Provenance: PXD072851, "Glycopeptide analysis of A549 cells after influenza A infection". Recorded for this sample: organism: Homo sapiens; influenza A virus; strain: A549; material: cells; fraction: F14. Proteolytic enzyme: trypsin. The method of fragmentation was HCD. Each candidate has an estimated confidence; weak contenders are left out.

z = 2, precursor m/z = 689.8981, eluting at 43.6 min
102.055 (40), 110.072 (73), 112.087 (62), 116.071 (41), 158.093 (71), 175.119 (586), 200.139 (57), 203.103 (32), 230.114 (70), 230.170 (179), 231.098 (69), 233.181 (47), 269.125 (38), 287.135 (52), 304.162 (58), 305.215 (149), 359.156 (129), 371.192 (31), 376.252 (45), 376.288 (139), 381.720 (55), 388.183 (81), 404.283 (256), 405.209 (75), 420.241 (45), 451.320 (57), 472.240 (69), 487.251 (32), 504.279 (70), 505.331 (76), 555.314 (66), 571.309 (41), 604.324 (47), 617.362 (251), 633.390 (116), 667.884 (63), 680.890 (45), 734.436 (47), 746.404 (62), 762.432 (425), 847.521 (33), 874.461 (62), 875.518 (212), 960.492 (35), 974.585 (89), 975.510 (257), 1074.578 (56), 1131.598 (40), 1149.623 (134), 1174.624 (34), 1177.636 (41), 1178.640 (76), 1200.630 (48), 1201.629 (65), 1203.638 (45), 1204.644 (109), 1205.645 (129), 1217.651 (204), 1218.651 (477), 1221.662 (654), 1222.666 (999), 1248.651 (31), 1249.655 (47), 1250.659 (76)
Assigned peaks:
175.12,y1
304.16,y2
405.21,y3
504.28,y4
617.36,y5
746.40,y6
874.46,y7
975.51,y8
404.28,b1
505.33,b2
633.39,b3
762.43,b4
875.52,b5
974.59,b6
158.09,y1-NH3
287.14,y2-NH3
388.18,y3-NH3
487.25,y4-NH3
376.29,a1
734.44,a4
847.52,a5
680.89,precursor-H2O^2+
359.16,int. TQE
371.19,int. QEI
472.24,int. TQEI
102.06,immonium E
112.09,immonium R-NH3
305.22,intact tag
Possible sequences:
- [TMTpro]-VTQEIVTER [99%]
Chemical formula: C53[13C]7H104N14[15N]2O20
Monoisotopic mass: 1377.7788 Da
Mass error: +2.0 ppm
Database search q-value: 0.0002
Source protein: Desmoglein-2 (DSG2, Q14126)
Protein positions: 902-910
Species: Homo sapiens